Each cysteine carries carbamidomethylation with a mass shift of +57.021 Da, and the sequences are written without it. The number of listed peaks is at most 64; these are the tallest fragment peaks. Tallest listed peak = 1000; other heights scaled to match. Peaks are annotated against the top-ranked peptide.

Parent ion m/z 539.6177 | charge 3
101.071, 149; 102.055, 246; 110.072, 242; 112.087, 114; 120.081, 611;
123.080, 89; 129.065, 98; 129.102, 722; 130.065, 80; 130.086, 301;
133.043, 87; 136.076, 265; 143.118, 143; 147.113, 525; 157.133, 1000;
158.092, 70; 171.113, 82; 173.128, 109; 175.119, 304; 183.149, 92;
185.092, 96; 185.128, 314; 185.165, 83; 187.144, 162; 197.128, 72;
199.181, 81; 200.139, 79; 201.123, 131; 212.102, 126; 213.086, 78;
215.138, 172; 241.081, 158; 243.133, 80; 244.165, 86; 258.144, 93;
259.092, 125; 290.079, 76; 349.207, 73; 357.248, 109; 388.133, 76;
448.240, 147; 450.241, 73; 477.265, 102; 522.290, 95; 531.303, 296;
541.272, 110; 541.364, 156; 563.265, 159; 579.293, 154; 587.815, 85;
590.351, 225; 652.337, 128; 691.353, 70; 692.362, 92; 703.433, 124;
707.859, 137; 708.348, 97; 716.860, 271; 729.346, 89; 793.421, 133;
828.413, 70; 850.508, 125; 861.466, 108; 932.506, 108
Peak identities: 102.055 imm(E), 129.102 y1-H2O+, 130.086 y1-NH3+, 147.113 y1+, 157.133 a2+, 185.128 b2+, 258.144 y2-H2O+, 388.133 int(EEE), 448.240 y4+, 563.265 y5+, 587.815 y11++, 652.337 y12++, 691.353 y6+, 707.859 y13-H2O++, 708.348 y13-NH3++, 716.860 y13++, 861.466 y8+, 932.506 y9+
First choice: ALEEELAGLKN[+0.9840]TAEK
Est. probability: 0.99
Not ruled out: none in contention
PTMs: deamidation on N11
Chemical formula: C69H117N17O27
Theoretical neutral mass: 1615.8305 Da
Error: +0.5 ppm
Explained intensity: 43%
Backbone bonds with an ion: 9 of 14
Measured neutral mass: 1615.831 Da
Residues the ladder does not order: A1-L2, E5-L6, G8-L9, T12-E14

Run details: The sample is from Homo sapiens. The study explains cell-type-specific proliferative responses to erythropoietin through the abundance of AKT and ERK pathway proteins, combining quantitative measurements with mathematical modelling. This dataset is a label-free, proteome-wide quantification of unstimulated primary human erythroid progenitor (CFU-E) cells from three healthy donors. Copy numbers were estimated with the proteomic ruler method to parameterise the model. Experimental condition: strain: primary erythroid progenitor (CFU-E) cells; material: whole cell lysate; clinical group: healthy donor; treatment: unstimulated, growth factor deprived; method: label-free LC-MS/MS, Q Exactive. Protein digestion was performed with trypsin. Note that fragmentation was by HCD.